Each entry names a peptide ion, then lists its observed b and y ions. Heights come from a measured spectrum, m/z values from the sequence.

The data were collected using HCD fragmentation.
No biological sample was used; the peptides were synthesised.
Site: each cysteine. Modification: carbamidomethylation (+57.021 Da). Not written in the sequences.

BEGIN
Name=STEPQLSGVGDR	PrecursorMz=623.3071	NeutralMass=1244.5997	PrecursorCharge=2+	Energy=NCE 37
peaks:
175.119[29] [y1]
189.087[12] [b2]
290.146[2] [y2]
295.648[1] [y6²⁺]
318.130[2] [b3]
347.167[16] [y3]
446.236[5] [y4]
464.746[33] [y9²⁺]
503.257[28] [y5]
590.289[73] [y6]
703.373[75] [y7]
831.432[29] [y8]
928.485[100] [y9]
1057.527[8] [y10]
END

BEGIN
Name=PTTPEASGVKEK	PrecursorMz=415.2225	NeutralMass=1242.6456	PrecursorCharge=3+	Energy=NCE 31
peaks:
147.113[30] [y1]
199.108[27] [b2]
276.155[7] [y2]
280.674[12] [y5²⁺]
300.155[12] [b3]
324.190[24] [y6²⁺]
359.708[13] [y7²⁺]
404.250[20] [y3]
472.756[100] [y9²⁺]
523.280[25] [y10²⁺]
526.251[28] [b5]
560.340[34] [y5]
573.804[7] [y11²⁺]
597.288[8] [b6]
647.372[37] [y6]
718.409[30] [y7]
847.452[11] [y8]
944.505[15] [y9]
END

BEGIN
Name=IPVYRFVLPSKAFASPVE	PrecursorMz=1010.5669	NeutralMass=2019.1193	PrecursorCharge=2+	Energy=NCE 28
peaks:
148.060[8] [y1]
211.144[5] [b2]
344.182[62] [y3]
431.214[28] [y4]
502.251[4] [y5]
629.377[6] [b5]
649.319[4] [y6]
650.892[6] [b11²⁺]
686.411[10] [b12²⁺]
720.356[7] [y7]
759.945[13] [b13²⁺]
795.464[12] [b14²⁺]
838.980[35] [b15²⁺]
875.514[32] [b7]
887.506[7] [b16²⁺]
937.040[32] [b17²⁺]
954.025[17] [y17²⁺]
988.598[100] [b8]
1032.536[34] [y10]
1145.620[11] [y11]
1172.683[8] [b10]
1300.778[11] [b11]
1371.815[9] [b12]
1518.883[6] [b13]
1589.920[12] [b14]
1676.952[20] [b15]
END

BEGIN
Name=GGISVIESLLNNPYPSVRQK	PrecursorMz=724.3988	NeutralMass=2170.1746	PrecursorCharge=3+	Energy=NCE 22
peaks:
115.050[1] [b2]
147.113[1] [y1]
228.134[11] [b3]
315.166[14] [b4]
357.716[3] [y6²⁺]
414.235[19] [b5]
431.272[1] [y3]
487.775[3] [y8²⁺]
527.319[8] [b6]
544.796[3] [y9²⁺]
601.817[12] [y10²⁺]
656.361[4] [b7]
658.359[20] [y11²⁺]
714.426[6] [y6]
714.902[10] [y12²⁺]
743.393[2] [b8]
758.418[28] [y13²⁺]
822.939[52] [y14²⁺]
856.477[2] [b9]
879.481[100] [y15²⁺]
929.015[25] [y16²⁺]
969.562[2] [b10]
972.531[44] [y17²⁺]
974.542[2] [y8]
1029.073[1] [y18²⁺]
1197.647[1] [b12]
END

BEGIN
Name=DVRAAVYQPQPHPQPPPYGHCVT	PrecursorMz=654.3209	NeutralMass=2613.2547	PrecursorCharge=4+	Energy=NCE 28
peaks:
110.071[3] [Imm-H]
120.066[15] [y1]
257.143[2] [b5²⁺]
306.677[2] [b6²⁺]
371.204[2] [b3]
379.165[2] [y3]
388.208[11] [b7²⁺]
452.238[6] [b8²⁺]
465.711[3] [y8²⁺]
513.278[17] [b5]
514.237[10] [y9²⁺]
516.224[2] [y4]
571.272[14] [y15³⁺]
573.245[3] [y5]
612.346[84] [b6]
626.793[5] [y11²⁺]
681.849[2] [b12²⁺]
695.322[2] [y12²⁺]
743.848[24] [y13²⁺]
775.410[38] [b7]
794.405[14] [b14²⁺]
799.383[3] [b21³⁺]
800.727[6] [y21³⁺]
807.878[2] [y14²⁺]
833.361[8] [y7]
856.404[100] [y15²⁺]
903.468[15] [b8]
930.414[5] [y8]
1027.467[14] [y9]
1252.578[3] [y11]
END

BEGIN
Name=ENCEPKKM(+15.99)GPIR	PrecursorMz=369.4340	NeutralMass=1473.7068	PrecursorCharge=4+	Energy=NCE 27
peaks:
175.119[14] [y1]
193.132[8] [y3²⁺]
288.203[6] [y2]
295.160[7] [y5²⁺]
314.857[100] [y8³⁺]
359.207[14] [y6²⁺]
385.256[23] [y3]
411.214[40] [y10³⁺]
423.255[10] [y7²⁺]
442.277[37] [y4]
449.229[9] [y11³⁺]
471.781[90] [y8²⁺]
536.303[7] [y9²⁺]
589.313[10] [y5]
717.408[14] [y6]
END

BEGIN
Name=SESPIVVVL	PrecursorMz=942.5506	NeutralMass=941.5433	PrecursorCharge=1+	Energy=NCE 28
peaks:
217.082[3] [b2]
231.170[8] [y2]
304.114[13] [b3]
330.239[1] [y3]
401.167[14] [b4]
429.307[3] [y4]
514.251[42] [b5]
613.319[100] [b6]
639.444[13] [y6]
712.388[91] [b7]
726.476[2] [y7]
811.456[29] [b8]
END